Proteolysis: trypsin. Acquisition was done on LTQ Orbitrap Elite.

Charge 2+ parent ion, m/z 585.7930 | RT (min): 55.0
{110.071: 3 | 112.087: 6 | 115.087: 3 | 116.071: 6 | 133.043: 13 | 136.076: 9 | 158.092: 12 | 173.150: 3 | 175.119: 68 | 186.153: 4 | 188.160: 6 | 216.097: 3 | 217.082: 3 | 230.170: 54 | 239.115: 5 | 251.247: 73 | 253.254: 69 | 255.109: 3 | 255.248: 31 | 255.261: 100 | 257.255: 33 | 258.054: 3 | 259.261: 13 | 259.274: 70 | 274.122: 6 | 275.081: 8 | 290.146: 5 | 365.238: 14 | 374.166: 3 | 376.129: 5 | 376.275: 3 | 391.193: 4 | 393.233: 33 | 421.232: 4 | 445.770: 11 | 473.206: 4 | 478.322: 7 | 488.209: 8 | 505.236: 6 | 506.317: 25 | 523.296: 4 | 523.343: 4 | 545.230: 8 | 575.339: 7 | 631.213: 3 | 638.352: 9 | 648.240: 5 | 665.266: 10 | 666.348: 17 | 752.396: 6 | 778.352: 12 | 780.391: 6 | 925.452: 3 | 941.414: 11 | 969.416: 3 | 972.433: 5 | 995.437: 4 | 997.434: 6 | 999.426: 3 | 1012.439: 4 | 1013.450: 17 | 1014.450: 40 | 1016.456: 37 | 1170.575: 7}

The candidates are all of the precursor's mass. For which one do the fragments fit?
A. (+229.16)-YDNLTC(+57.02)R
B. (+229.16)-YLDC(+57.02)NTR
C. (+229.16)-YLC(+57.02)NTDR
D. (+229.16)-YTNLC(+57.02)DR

Select C ((+229.16)-YLC(+57.02)NTDR).

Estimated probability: 99%
Peak labels: 175.12 is y1 | 230.17 is whole tag | 393.23 is b1 | 506.32 is b2 | 666.35 is b3 | 365.24 is a1 | 133.04 is Imm-C(cam) | 778.35 is y6 | 158.09 is y1-NH3 | 665.27 is y5 | 136.08 is Imm-Y | 638.35 is a3 | 488.21 is y4-NH3 | 478.32 is a2 | 1170.58 is precursor | 780.39 is b4 | 505.24 is y4 | 112.09 is Imm-R-NH3 | 752.40 is a4 | 648.24 is y5-NH3 | 376.13 is internal C(+57.02)NT | 290.15 is y2 | 391.19 is y3 | 374.17 is y3-NH3